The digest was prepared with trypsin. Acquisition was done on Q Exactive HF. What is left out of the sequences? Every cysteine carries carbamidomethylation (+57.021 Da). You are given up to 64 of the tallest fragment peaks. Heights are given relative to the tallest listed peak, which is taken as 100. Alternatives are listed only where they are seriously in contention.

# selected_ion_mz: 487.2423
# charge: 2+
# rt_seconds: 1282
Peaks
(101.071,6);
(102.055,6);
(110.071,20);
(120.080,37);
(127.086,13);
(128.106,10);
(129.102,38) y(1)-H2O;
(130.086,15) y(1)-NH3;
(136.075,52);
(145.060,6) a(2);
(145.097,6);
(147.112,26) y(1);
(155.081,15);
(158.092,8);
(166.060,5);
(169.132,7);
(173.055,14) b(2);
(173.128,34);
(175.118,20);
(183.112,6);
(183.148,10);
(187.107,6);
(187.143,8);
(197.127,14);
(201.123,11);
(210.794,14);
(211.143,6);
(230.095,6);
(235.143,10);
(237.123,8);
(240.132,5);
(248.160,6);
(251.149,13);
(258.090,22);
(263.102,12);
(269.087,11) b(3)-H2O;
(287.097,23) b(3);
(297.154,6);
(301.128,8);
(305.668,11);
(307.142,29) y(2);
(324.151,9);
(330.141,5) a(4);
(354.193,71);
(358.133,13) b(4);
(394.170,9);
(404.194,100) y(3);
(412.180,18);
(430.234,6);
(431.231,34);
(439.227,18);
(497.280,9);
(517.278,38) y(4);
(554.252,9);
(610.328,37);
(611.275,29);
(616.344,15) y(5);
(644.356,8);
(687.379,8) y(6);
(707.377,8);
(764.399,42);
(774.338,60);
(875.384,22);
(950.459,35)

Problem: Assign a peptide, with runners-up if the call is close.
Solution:
* DGNAVLPCK: 99%